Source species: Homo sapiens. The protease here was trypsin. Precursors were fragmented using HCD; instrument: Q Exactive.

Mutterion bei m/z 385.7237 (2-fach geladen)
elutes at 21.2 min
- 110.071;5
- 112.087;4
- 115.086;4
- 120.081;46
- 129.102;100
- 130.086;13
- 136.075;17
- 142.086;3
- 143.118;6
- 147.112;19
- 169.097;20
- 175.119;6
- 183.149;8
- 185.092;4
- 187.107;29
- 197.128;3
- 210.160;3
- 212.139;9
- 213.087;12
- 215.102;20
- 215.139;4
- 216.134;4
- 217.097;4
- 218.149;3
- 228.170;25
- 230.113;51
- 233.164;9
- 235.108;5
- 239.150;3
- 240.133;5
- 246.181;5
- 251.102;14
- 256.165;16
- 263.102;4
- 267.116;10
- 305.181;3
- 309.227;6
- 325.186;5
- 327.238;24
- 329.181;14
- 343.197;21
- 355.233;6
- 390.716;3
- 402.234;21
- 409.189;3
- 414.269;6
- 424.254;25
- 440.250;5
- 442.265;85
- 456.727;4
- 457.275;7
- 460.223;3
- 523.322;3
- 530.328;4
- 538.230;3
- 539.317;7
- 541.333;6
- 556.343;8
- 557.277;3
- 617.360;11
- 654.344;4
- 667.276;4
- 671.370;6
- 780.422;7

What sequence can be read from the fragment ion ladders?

Converting the precursor at m/z 385.7237 (2+) to neutral mass gives 769.433 Da.

y ions, from the C-terminus, starting at water plus a proton (19.018):
y2 230.113: +211.095 = a gap, perhaps N + P
y3 329.181: +99.068 = V
y4 457.275: +128.094 = K
y5 556.343: +99.068 = V
y6 671.370: +115.027 = D
Between the last y ion and the whole peptide (MH+): 99.07 = V

For the b series, read from the N-terminus and start from a proton (1.007):
b2 215.102: +214.095 = a gap, perhaps D + V
b4 442.265: +227.163 = a gap, perhaps K + V
b5 541.333: +99.068 = V
The whole peptide (MH+ - H2O) lies 211.10 above the last b ion, matching a gap, perhaps N + P

What the steps support is VDVKV[gap 211.095]; they leave the rest open.

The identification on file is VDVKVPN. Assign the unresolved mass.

PN weighs 211.096, for the gap of 211.095.
Calculated mass 769.433 Da; observed 769.433 Da.

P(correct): 99%
Peak assignments: b4 (442.265); y2 (230.113); a2 (187.107); b4-H2O (424.254); int VKV (327.238); int DVK (343.197); b2 (215.102); y3 (329.181); y2-NH3 (213.087); y5 (556.343); y4 (457.275); y5-NH3 (539.317); b5 (541.333); a4 (414.269); y6 (671.370); y4-NH3 (440.250); y6-NH3 (654.344); b5-H2O (523.322)